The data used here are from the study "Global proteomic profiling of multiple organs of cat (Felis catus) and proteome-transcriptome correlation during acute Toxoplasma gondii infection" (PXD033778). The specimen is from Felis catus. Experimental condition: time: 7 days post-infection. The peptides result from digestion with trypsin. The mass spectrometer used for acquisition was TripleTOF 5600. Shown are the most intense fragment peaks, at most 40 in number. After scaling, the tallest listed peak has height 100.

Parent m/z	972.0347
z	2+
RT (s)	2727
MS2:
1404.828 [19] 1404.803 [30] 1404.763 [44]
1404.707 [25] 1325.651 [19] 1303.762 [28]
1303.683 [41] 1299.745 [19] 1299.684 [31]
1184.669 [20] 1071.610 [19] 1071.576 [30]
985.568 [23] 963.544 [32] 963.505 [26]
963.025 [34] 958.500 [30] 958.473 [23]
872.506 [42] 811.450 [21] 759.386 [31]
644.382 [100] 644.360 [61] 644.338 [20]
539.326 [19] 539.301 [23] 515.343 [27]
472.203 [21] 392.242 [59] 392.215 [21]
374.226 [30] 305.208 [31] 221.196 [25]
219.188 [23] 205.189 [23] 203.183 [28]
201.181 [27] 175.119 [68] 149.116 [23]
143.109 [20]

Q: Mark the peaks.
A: y_1 = 175.119, y_5 = 644.382, y_6 = 759.386, y_8 = 985.568, y_11 = 1303.683, y_12 = 1404.763, b_1 = 392.242, b_6 = 958.500, b_7 = 1071.576, b_8 = 1184.669, b_9 = 1299.684, precursor-H2O++ = 963.025, precursor-NH3++ = 963.505, IDEN internal = 472.203

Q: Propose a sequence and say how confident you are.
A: [iTRAQ8plex]-SFTGNFIIDENILR
Chance of being right: 99%

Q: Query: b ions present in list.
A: b1, b6, b7, b8 and b9.

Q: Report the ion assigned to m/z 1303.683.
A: Ion: y_11. m/z: 1303.683. Corresponds to the last 11 residues (GNFIIDENILR), charge 1+.

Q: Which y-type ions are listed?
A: y1, y5, y6, y8, y11 and y12.